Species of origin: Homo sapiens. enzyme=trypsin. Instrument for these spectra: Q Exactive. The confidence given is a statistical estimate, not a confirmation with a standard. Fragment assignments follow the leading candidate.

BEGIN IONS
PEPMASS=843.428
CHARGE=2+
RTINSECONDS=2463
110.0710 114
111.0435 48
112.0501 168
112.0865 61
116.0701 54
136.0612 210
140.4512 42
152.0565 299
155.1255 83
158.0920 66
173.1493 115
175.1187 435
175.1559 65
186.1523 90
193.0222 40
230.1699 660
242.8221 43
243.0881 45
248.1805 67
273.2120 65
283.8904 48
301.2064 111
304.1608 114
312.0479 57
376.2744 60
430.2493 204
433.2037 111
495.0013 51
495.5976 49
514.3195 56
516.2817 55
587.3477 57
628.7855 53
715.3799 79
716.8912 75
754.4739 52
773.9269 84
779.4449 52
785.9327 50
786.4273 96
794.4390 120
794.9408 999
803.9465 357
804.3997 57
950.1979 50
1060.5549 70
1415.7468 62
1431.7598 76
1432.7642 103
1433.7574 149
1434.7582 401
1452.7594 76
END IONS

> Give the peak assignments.
* 175.1187 = y1 +R
* 304.1608 = y2 +E
* 433.2037 = y3 +E
* 301.2064 = b1 +[+229.1629]-A
* 430.2493 = b2 +E
* 715.3799 = b5 +VGE
* 158.0920 = y1-NH3
* 273.2120 = a1
* 794.4390 = parent-H3PO4²⁺
* 112.0865 = imm R-NH3
* 230.1699 = intact tag

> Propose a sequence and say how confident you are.
[+229.1629]-AEVGEK[+229.1629]T[+79.9663]EER, 0.99

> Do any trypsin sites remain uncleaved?
No cut occurred after K6, so the count is 1.

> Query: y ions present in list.
y1, y2 and y3.

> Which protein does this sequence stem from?
Lamina-associated polypeptide 2, isoforms beta/gamma (TMPO, P42167), residues 329 to 338.

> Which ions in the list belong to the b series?
b1, b2 and b5.